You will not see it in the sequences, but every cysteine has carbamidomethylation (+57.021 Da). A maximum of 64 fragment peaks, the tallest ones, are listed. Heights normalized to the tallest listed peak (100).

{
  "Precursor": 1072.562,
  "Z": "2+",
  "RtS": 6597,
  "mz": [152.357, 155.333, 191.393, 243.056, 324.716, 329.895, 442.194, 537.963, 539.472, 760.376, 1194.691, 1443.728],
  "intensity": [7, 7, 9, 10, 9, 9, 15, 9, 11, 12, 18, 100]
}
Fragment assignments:
b5-H2O	442.19
y6	760.38
y13	1443.73
Top candidate: GDTSVLKPTLMAAVPEIMDR
Conf.: tentative
Other possibilities: n/a

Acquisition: Species: Mus musculus. Sample conditions: strain: 4T1; tumor type: breast cancer; extract: membrane-enriched fraction. Protease: trypsin. MS/MS on Q Exactive, fragmentation by HCD.